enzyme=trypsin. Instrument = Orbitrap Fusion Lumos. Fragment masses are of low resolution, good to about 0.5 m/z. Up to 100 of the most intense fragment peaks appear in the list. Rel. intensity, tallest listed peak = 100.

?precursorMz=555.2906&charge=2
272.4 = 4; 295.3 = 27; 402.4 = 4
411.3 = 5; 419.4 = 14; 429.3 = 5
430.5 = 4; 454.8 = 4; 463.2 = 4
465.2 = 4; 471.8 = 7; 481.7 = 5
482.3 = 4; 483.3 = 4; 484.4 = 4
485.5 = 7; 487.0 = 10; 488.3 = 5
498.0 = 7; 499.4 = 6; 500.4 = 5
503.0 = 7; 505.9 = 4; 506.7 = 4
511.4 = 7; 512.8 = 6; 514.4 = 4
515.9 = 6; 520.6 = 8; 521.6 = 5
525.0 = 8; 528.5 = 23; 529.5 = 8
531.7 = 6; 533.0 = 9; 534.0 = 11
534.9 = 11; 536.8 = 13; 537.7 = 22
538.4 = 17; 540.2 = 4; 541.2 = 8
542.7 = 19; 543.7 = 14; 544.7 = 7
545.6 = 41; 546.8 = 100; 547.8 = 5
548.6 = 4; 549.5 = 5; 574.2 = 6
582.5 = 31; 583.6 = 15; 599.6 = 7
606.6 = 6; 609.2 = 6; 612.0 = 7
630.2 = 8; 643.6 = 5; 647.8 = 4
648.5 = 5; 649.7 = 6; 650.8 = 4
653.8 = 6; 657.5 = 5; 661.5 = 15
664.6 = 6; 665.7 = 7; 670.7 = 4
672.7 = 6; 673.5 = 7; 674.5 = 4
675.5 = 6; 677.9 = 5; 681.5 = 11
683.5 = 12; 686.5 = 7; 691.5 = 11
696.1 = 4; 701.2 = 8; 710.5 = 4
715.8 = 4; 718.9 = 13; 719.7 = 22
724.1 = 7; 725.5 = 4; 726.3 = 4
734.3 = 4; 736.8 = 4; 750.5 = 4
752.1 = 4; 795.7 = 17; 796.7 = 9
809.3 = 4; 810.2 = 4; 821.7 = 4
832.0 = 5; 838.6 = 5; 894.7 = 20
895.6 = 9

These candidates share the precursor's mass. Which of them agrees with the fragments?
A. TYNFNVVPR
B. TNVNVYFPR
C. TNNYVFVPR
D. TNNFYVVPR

The answer is B.

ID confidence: 99%
Annotation:
ion	m/z
parent-H2O 2+	546.8
y4	582.5
b5	528.5
y7	894.7
y6	795.7
y4 isotope	583.6
y3	419.4
y5	681.5
b6	691.5
y7 isotope	895.6
y6 isotope	796.7
b5 isotope	529.5
b6-H2O	673.5
b7	838.6
b4-H2O	411.3
y3-NH3	402.4
y2	272.4